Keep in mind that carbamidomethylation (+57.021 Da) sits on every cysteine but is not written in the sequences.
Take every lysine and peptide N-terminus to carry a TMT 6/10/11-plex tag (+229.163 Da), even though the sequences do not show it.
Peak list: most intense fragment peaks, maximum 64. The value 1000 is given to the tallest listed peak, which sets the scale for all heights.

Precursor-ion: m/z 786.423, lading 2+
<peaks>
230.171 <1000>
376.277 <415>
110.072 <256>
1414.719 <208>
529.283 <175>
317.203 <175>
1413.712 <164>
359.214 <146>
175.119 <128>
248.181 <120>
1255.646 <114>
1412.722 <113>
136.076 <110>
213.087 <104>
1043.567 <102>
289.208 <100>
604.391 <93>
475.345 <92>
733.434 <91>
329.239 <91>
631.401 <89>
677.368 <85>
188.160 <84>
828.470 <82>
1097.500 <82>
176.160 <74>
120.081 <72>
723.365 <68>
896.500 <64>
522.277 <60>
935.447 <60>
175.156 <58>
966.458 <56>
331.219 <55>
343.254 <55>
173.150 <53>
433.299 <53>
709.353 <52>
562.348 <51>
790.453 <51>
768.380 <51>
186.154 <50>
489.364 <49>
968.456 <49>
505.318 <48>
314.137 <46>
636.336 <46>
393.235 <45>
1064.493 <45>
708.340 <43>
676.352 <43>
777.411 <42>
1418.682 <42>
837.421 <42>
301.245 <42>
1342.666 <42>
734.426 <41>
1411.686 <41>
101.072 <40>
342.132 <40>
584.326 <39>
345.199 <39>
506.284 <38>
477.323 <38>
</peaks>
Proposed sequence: SPDFYEEVK [0.99]
Modifications: only the fixed ones; Molecular formula: C67[13C]8H112N12[15N]2O22; Backbone bonds with an ion: 7 of 8; Source protein: Dedicator of cytokinesis protein 8 (DOCK8, Q8NF50); Location: 624-632; Taxon: Homo sapiens; Observed mass: 1570.831 Da; Residues the ladder does not order: P2-D3
Peak labels:
mz,ion
376.277,y1
475.345,y2
604.391,y3
733.434,y4
896.500,y5
1043.567,y6
1255.646,y8
317.203,b1
529.283,b3
676.352,b4
968.456,b6
1097.500,b7
289.208,a1
777.411,precursor-18(2+)
120.081,immonium F
136.076,immonium Y
230.171,cleaved tag

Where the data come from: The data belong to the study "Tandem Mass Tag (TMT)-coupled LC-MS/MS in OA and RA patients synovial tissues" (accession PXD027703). This one is from Homo sapiens. Experimental condition: run type: fraction series; material: synovial tissue; mixed groups: rheumatoid arthritis pools and osteoarthritis pools; extract: high pH reversed-phase peptide fraction. Proteolytic enzyme: trypsin. The peptide ions were fragmented by HCD; the mass spectrometer was Q Exactive.